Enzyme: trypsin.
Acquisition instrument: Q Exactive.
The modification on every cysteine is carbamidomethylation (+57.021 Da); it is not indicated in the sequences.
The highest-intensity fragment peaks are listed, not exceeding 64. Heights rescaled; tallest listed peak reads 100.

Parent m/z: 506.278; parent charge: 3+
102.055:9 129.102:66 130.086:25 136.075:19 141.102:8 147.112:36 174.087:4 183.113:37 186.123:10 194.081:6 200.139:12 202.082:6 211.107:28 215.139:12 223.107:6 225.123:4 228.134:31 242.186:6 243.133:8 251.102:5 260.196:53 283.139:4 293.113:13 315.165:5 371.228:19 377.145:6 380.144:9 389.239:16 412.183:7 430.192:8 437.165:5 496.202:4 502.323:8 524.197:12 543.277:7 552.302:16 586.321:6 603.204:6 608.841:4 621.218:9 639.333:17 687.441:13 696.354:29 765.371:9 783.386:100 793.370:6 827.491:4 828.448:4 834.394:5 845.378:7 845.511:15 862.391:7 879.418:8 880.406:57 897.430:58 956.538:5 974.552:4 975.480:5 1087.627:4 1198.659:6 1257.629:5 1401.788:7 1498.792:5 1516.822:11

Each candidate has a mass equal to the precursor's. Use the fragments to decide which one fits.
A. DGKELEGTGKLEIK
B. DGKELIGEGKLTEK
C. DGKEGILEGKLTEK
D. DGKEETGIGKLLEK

A fits best.

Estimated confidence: 0.99
Ions assigned:
* 102.06 = imm E
* 129.10 = y1-H2O
* 130.09 = y1-NH3
* 147.11 = y1
* 242.19 = y2-H2O
* 260.20 = y2
* 283.14 = b3-H2O
* 371.23 = y3-H2O
* 389.24 = y3
* 412.18 = b4-H2O
* 430.19 = b4
* 502.32 = y4
* 543.28 = b5
* 608.84 = y11++
* 687.44 = y6
* 827.49 = y8-H2O
* 845.51 = y8
* 956.54 = y9-H2O
* 974.55 = y9
* 1087.63 = y10
* 1198.66 = y11-H2O
* 1257.63 = b12
* 1401.79 = y13
* 1516.82 = prec
Probable second peptide in the scan: LNSGSYELK [z=2] - b2 228.13, b3 315.17, y4 552.30, y5 639.33, y6 696.35, y7 783.39, y8 897.43